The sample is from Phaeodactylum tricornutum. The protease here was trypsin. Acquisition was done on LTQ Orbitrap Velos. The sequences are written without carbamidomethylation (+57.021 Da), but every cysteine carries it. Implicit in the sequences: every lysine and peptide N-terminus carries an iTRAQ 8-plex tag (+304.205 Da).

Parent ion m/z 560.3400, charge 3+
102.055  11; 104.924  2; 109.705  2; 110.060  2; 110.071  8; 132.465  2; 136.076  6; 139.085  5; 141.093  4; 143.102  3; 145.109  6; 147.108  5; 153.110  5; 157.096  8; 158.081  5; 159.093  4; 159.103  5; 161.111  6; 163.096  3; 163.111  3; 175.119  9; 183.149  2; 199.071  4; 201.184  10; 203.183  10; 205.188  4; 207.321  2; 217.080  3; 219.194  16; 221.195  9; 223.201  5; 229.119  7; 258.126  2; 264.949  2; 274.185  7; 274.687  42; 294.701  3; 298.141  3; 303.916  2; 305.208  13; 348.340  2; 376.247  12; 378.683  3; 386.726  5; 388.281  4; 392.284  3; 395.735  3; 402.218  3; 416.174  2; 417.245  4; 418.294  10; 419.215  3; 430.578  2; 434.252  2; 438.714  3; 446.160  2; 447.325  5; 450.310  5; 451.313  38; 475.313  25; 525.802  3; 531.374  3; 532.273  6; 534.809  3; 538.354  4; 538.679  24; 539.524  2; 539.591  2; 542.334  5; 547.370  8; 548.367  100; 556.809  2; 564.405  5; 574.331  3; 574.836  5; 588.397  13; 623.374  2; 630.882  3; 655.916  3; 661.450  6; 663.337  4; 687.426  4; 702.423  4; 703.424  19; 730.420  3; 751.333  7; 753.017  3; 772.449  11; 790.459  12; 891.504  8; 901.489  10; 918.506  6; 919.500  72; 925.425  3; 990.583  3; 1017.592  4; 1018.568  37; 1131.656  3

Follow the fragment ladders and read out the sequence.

The precursor, m/z 560.3400 with charge state 3+, has neutral mass 1677.998 Da.

From the C-terminus, the y series, with water plus one proton (19.018) as its origin:
y1 451.313: +432.295 = K(+304.21)
y2 548.367: +97.054 = P
y3 661.450: +113.083 = L/I
Step from the final y ion to the whole peptide (MH+): 1017.56 = a gap, left open

b series, read from the N-terminus, starting from a proton (1.007):
b1 376.247: +375.240 = A with the terminal +304.21
b2 475.313: +99.066 = V
b3 588.397: +113.084 = L/I
b4 703.424: +115.027 = D
b5 790.459: +87.035 = S
b6 919.500: +129.041 = E
b7 1018.568: +99.068 = V
b8 1131.656: +113.088 = L/I
Going from the last b ion to the whole peptide (MH+ minus water): 529.34 = a gap that fits K(+304.21) + P (order open)

AVLDSEVLPK matches; calculated mass 1678.013 Da. The steps do not tell L from I, so the letters chosen there are not shown by the ladders.

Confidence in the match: 0.99
Interpreted peaks:
  451.313 y1
  548.367 y2
  274.687 y2++
  661.450 y3
  376.247 b1
  475.313 b2
  588.397 b3
  703.424 b4
  790.459 b5
  919.500 b6
  1018.568 b7
  1131.656 b8
  772.449 b5-H2O
  901.489 b6-H2O
  447.325 a2
  891.504 a6
  199.071 int SE-H2O
  217.080 int SE
  102.055 imm. E
  305.208 tag ion